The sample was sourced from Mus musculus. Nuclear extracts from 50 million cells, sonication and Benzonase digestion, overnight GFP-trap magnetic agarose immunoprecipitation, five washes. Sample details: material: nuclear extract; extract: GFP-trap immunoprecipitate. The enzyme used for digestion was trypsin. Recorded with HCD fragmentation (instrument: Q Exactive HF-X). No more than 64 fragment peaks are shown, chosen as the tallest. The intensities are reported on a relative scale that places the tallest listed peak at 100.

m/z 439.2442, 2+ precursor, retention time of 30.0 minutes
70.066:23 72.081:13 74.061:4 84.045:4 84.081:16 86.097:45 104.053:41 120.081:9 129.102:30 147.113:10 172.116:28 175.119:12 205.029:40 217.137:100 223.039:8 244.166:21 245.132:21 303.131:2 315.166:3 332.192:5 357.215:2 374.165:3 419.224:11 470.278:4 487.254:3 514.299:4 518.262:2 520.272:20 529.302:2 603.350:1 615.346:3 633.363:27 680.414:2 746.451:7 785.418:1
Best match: MLLTSNAK
Chance of being right: 99%
Chemical formula: C37H68N10O12S
Theoretical neutral mass: 876.4739 Da
Intensity explained: 65%
Cleavages seen: 5 of 7
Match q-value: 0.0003
From protein: Integrator complex subunit 2 (Ints2, Q80UK8)
Measured neutral mass: 876.474 Da
Fragment annotation:
  147.11 y1
  332.19 y3
  419.22 y4
  520.27 y5
  633.36 y6
  245.13 b2
  129.10 y1-H2O
  315.17 y3-NH3
  615.35 y6-H2O
  217.14 a2
  303.13 internal TSN
  374.17 internal TSNA
  74.06 imm T
  84.08 imm K-NH3
  86.10 imm L/I
  104.05 imm M